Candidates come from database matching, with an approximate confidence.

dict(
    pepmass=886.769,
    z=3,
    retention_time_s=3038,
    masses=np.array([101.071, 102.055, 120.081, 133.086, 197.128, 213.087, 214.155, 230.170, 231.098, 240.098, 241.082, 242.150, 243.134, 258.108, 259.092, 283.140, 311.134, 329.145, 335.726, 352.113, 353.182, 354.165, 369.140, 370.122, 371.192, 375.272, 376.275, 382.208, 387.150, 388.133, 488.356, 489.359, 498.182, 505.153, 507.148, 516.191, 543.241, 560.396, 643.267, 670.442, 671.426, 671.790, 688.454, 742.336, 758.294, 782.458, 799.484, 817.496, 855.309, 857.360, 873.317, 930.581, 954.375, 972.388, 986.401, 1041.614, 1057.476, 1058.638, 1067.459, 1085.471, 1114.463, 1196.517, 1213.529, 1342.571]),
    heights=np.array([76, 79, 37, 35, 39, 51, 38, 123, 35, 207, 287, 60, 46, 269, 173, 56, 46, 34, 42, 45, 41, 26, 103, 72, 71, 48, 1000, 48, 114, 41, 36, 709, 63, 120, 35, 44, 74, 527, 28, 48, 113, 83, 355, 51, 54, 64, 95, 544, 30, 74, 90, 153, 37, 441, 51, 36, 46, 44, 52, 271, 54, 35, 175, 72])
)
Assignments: imm(Q) at 101.071, imm(E) at 102.055, b2 at 197.128, int LQ-CO at 214.155, cleaved tag at 230.170, int EE-CO at 231.098, int QE-H2O at 240.098, int EE-H2O at 241.082, int LQ at 242.150, int IE at 243.134, int QE at 258.108, int EE at 259.092, int PGQ at 283.140, int EQA-H2O at 311.134, int EQA at 329.145, int LQE-H2O at 353.182, int QEE-H2O at 369.140, int EEE-H2O at 370.122, int LQE at 371.192, y1 at 376.275, b4 at 382.208, int QEE at 387.150, int EEE at 388.133, y2 at 489.359, int QEEE at 516.191, y3 at 560.396, y4-H2O at 670.442, y4-NH3 at 671.426, y4 at 688.454, b8 at 742.336, y5-H2O at 799.484, y5 at 817.496, b9 at 857.360, y6 at 930.581, b10-H2O at 954.375, b10 at 972.388, y7-NH3 at 1041.614, a11 at 1057.476, y7 at 1058.638, b11-H2O at 1067.459, b11 at 1085.471, b12 at 1213.529, b13 at 1342.571
Best hit: VPGQGSSEDDLQEEEQIEQAIK[TMT6plex], near certain, 99%
PTMs: a TMT 6/10/11-plex tag on K22
Formula: C108[13C]4H181N28[15N]O45
Calculated monoisotopic mass: 2657.2871 Da
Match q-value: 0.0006
Protein match: Secretogranin-2 (SCG2, P13521)
Protein positions: 527-548
Protein's organism: Homo sapiens
Measured neutral mass: 2657.285 Da
Order taken from the database: V1-P2, G3-Q4, G5-E8

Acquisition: Derived from Homo sapiens. Experimental condition: material: pituitary tumour tissue; clinical group: non-functioning pituitary tumour; extract: TiO2 phosphopeptide enrichment; tmt channels: non-invasive/non-recurrent (126), invasive (127, 129), recurrent (130); fraction: bRPLC fraction 12. Protease used: trypsin. Spectra were recorded on LTQ Orbitrap using HCD fragmentation.